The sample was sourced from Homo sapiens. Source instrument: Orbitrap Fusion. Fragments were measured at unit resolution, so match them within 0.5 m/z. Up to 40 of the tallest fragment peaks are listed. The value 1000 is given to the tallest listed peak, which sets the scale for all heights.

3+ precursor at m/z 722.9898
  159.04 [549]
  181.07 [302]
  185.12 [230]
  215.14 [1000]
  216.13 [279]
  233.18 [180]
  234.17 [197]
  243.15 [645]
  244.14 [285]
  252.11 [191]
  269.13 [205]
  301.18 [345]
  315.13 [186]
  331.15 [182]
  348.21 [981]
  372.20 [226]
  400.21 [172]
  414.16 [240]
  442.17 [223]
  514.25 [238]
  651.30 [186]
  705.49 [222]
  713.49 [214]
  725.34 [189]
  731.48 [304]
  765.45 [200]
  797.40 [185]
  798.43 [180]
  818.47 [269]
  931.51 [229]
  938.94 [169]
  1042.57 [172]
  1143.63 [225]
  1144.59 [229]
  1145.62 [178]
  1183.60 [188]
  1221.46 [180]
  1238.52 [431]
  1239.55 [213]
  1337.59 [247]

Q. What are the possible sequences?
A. LEESGWQVNNNMNHNMNK[Label:13C(6)15N(2)] (confidence 0.99)

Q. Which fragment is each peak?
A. 215.14 [a_2], 243.15 [b_2], 159.04 [W immonium], 1238.52 [y_10], 818.47 [b_14-H2O++], 1337.59 [y_11], 514.25 [y_4], 372.20 [b_3], 1239.55 [y_10 isotope], 269.13 [y_2], 765.45 [y_6], 252.11 [y_2-NH3], 651.30 [y_5], 1221.46 [y_10-NH3], 400.21 [y_3]

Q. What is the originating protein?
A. Disks large-associated protein 5 (DLGAP5, Q15398), residues 530 to 547.

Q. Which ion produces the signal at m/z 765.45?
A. It is y_6 at m/z 765.45: the last 6 residues (NHNMNK), charge 1+.

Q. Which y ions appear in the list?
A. y2, y3, y4, y5, y6, y10 and y11.

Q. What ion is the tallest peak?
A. The signal at m/z 215.14 is annotated a_2: the first 2 residues (LE), charge 1+, minus CO.